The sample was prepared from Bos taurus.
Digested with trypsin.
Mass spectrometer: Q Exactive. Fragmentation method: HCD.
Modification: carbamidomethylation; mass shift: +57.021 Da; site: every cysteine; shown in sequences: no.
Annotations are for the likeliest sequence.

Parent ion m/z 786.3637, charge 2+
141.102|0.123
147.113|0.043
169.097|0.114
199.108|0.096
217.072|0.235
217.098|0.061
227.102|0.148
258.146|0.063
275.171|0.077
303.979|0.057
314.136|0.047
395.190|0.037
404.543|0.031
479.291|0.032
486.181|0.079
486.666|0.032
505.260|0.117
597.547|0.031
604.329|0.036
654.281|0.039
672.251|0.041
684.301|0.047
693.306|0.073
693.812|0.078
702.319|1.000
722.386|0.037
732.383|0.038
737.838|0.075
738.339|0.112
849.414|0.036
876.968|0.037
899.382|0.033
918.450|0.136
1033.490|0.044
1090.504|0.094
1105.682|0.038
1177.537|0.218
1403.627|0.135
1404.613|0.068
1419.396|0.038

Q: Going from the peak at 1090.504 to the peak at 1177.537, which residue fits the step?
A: Here the gap is 87.033, a match for serine (S) with its residue mass of 87.032.

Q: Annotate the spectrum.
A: 141.102 = a2 | 147.113 = y1 | 169.097 = b2 | 199.108 = internal PE-CO | 227.102 = internal PE | 258.146 = y2-NH3 | 275.171 = y2 | 314.136 = internal PES | 395.190 = b4 | 486.181 = internal PESGD | 505.260 = y4 | 604.329 = y5 | 654.281 = b7 | 693.306 = y13-H2O^2 | 693.812 = y13-NH3^2 | 702.319 = y13^2 | 732.383 = y6 | 737.838 = y14^2 | 738.339 = y14^2 isotope | 918.450 = y8 | 1033.490 = y9 | 1090.504 = y10 | 1177.537 = y11 | 1403.627 = y13

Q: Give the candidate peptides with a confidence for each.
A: PAPESGDGEQVTEQK, probability 0.99

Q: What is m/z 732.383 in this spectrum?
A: m/z 732.383, ion y6, the last 6 residues (QVTEQK), charge 1+.

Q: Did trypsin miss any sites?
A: There are none.

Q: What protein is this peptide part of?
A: Ubiquitin carboxyl-terminal hydrolase (USP5, F1N3P2), residues 392 to 406.